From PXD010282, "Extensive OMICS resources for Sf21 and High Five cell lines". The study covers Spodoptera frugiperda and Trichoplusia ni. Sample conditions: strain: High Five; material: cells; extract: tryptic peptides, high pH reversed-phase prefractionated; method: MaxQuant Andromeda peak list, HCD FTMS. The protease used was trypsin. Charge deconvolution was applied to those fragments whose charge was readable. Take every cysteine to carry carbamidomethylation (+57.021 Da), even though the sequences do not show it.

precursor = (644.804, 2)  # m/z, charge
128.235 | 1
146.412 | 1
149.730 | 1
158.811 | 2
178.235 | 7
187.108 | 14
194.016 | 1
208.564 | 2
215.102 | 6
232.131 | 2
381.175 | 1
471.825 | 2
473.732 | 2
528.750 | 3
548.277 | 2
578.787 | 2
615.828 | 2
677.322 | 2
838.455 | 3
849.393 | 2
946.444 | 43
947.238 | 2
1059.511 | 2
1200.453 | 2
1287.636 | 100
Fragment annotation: y5 at 548.277 | y6 +E at 677.322 | y8 +TA at 849.393 | y9 +P at 946.444 | y9 2+ at 473.732 | b2 +DV at 215.102 | y10-H2O 2+ at 528.750 | y11-NH3 2+ at 578.787 | a2 at 187.108
Leading candidate: DVQPTAEGESQK, strong
Mods: none | Explained intensity: 37% | Cleavages seen: 5 of 11 | Order not fixed by the main ion series: D1-V2, T5-A6, G8-K12